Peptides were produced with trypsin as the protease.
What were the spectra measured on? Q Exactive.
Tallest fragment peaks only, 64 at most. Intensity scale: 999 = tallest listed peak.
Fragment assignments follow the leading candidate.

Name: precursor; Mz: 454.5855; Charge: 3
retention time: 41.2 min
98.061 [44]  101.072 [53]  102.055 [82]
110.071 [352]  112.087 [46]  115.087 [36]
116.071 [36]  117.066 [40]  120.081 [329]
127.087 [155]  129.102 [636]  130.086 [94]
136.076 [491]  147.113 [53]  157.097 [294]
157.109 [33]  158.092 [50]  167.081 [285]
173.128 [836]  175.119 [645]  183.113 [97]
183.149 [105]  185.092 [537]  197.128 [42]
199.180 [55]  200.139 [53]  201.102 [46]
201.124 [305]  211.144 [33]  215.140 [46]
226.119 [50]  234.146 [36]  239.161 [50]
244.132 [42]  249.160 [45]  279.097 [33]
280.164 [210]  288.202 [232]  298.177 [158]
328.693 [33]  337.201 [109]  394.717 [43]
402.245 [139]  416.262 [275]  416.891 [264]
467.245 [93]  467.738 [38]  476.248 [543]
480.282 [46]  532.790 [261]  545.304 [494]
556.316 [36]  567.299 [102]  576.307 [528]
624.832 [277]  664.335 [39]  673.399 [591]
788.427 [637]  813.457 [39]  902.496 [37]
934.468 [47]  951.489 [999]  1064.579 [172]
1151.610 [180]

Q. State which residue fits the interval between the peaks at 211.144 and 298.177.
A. The match is serine (S): gap 87.033, residue mass 87.032.

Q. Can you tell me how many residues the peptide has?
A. The peptide has 11 residues.

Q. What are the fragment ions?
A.
y1 +R: 175.119
y2 +L: 288.202
y3 +Q: 416.262
y4 +E: 545.304
y5 +K: 673.399
y5(2+): 337.201
y6 +D: 788.427
y6(2+): 394.717
y7 +Y: 951.489
y7(2+): 476.248
y8 +I: 1064.579
y8(2+): 532.790
y9 +S: 1151.610
y9(2+): 576.307
y10(2+) +P: 624.832
y10(3+): 416.891
b2 +IP: 211.144
b3 +S: 298.177
y1-18: 157.109
y1-17: 158.092
y5-17(2+): 328.693
y7-17: 934.468
y7-18(2+): 467.245
y7-17(2+): 467.738
y9-18(2+): 567.299
b3-18: 280.164
b5-18: 556.316
a2: 183.149
int(PS-28): 157.097
int(PS-18): 167.081
int(SI-28): 173.128
int(SI-18): 183.113
int(PS): 185.092
int(SI): 201.124
int(YD): 279.097
immonium Q: 101.072
immonium E: 102.055
immonium R-17: 112.087
immonium Y: 136.076

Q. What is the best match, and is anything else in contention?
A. IPSIYDKEQLR
Probability: 0.99